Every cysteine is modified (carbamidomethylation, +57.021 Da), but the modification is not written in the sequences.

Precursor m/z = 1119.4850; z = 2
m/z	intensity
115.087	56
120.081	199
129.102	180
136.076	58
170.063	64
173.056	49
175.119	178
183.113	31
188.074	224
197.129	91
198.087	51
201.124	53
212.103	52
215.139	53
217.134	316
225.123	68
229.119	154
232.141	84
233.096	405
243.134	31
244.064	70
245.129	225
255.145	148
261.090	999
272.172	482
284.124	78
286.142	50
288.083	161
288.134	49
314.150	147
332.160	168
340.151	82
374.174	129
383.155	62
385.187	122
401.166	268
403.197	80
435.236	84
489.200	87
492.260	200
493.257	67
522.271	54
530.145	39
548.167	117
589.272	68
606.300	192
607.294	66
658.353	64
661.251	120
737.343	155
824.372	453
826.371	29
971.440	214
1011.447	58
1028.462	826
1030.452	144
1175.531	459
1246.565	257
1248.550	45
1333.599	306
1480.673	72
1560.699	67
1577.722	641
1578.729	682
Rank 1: MEIDGDPFSAFGFSMNGYPR - 99%
PTMs: none; Chemical formula: C100H140N24O31S2; Calculated mass: 2236.9558 Da; Precursor mass error: -0.1 ppm; Explained intensity: 82%; Backbone bonds with an ion: 17 of 19; Source protein: DnaJ homolog subfamily B member 4 (DNAJB4, Q9UDY4); Residues: 125-144; Observed mass: 2236.955 Da; Order not fixed by the main ion series: M1-E2, G5-D6
Fragment ions: immonium F at 120.08, immonium Y at 136.08, internal DG at 173.06, y1+ at 175.12, internal ID-CO at 201.12, internal EI-CO at 215.14, internal PF-CO at 217.13, internal EI-H2O at 225.12, internal ID at 229.12, a2+ at 233.10, internal EI at 243.13, internal PF at 245.13, y2-NH3+ at 255.15, b2+ at 261.09, y2+ at 272.17, internal IDG at 286.14, internal DGD at 288.08, internal PFS-H2O at 314.15, internal PFS at 332.16, b3+ at 374.17, internal IDGD at 401.17, internal PFSA at 403.20, y3+ at 435.24, b4+ at 489.20, y4+ at 492.26, y5-NH3+ at 589.27, y5+ at 606.30, b6+ at 661.25, y6+ at 737.34, y7+ at 824.37, y8+ at 971.44, y9+ at 1028.46, y10+ at 1175.53, y11+ at 1246.57, y12+ at 1333.60, y13+ at 1480.67, y14-NH3+ at 1560.70, y14+ at 1577.72, y14+ isotope at 1578.73

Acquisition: The origin of the sample is Homo sapiens. Ion dissociation was performed by HCD.